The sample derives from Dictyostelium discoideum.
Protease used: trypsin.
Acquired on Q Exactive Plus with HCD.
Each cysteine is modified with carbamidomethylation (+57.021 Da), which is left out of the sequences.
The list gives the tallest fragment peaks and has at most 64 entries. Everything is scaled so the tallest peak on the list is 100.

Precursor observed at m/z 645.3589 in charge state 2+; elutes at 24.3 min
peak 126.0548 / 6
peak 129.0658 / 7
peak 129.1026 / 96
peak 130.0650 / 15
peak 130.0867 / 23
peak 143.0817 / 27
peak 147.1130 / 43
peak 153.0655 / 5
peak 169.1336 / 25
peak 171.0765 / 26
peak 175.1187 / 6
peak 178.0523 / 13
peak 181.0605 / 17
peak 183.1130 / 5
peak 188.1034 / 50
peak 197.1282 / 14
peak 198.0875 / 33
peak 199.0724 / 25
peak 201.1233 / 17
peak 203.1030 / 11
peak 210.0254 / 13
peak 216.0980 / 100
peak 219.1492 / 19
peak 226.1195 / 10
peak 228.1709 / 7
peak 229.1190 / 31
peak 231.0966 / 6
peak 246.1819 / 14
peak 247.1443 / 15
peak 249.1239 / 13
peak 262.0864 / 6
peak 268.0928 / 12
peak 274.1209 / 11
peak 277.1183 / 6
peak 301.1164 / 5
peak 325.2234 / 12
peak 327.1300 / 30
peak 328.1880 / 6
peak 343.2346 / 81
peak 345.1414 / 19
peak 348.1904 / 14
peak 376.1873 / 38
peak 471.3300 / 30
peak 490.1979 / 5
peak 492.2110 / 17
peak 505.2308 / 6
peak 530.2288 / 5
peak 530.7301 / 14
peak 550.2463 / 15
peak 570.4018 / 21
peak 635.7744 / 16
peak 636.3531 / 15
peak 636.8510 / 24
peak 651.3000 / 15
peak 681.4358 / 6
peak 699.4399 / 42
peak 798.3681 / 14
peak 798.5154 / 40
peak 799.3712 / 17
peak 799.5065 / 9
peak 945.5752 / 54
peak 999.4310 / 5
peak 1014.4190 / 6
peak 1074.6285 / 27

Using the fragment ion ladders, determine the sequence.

A precursor at m/z 645.3589 with charge 2+ means a neutral mass of 1288.703 Da.

y series, reading in from the C-terminus, initial value water plus a proton (19.018):
y1 147.1130: +128.0952 = K
y2 246.1819: +99.0689 = V
y3 343.2346: +97.0527 = P
y4 471.3300: +128.0954 = K
y5 570.4018: +99.0718 = V
y6 699.4399: +129.0381 = E
y7 798.5154: +99.0755 = V
y8 945.5752: +147.0598 = F
y9 1074.6285: +129.0533 = E
From the end of the y ladder to the whole peptide (MH+): 215.08 = perhaps N + T, or Q + S (order unknown)

b ions: N-terminus first, starting mass one proton (1.007):
b2 216.0980: +215.0907 = perhaps N + T, or Q + S (order unknown)
b3 345.1414: +129.0434 = E
b4 492.2110: +147.0696 = F

Result: [215.0907]EFVEVKPVK, incomplete where a mass is shown.

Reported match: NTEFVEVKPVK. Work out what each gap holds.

215.0907 Da is NT, whose residues add up to 215.091.
Total: 1288.703 Da calculated, 1288.703 Da from the precursor.

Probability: 0.99
Assignments:
216.0980,b2
129.1026,y1-H2O
343.2346,y3
945.5752,y8
188.1034,a2
147.1130,y1
699.4399,y6
798.5154,y7
376.1873,int(EFV)
198.0875,b2-H2O
471.3300,y4
327.1300,b3-H2O
1074.6285,y9
169.1336,int(PV-CO)
199.0724,b2-NH3
636.8510,precursor-NH3++
130.0867,y1-NH3
570.4018,y5
219.1492,int(FV-CO)
345.1414,b3
492.2110,b4
247.1443,int(FV)
636.3531,precursor-H2O++
246.1819,y2
197.1282,int(PV)
249.1239,int(EF-CO)
325.2234,y3-H2O
203.1030,int(TE-CO)
228.1709,y2-H2O
681.4358,y6-H2O
277.1183,int(EF)
328.1880,int(VEV)
231.0966,int(TE)
505.2308,int(EFVE)
Apparently also in the isolation window: LDNM(ox)FTSDSNK [z=2] - b2 229.1190, y3 348.1904, b4 490.1979, y5 550.2463, y6 651.3000, y7 798.3681